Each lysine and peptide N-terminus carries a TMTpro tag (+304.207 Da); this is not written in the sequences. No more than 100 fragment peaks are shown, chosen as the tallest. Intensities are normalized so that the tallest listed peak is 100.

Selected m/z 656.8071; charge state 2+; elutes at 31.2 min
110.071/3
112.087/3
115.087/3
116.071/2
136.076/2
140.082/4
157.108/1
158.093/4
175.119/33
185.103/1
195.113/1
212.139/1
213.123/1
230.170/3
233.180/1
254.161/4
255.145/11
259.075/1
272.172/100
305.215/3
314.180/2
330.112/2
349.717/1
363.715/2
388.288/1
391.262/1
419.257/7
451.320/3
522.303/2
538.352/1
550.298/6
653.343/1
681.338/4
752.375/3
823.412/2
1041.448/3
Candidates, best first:
- NMMAACDPR, 99%
Modifications: only the fixed ones
Chemical formula: C46[13C]7H90N14[15N]2O16S3
Monoisotopic mass: 1311.6058 Da
Share of listed intensity explained: 84%
Precursor neutral mass: 1311.600 Da
Residues whose order the peaks leave open: C6-D7
Identified fragments: 112.087 [imm R-17], 157.108 [y1-18], 158.093 [y1-17], 175.119 [y1], 254.161 [y2-18], 255.145 [y2-17], 272.172 [y2], 305.215 [tag ion], 391.262 [a1], 419.257 [b1], 522.303 [a2], 550.298 [b2], 653.343 [a3], 681.338 [b3], 752.375 [b4], 823.412 [b5], 1041.448 [b7]

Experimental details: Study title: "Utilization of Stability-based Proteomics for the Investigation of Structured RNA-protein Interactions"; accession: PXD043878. Sample source (organism): Homo sapiens. Sample details: strain: LNCaP; material: nuclear lysate. The sample was digested using trypsin. Instrument: Orbitrap Exploris 480 (fragmentation by HCD).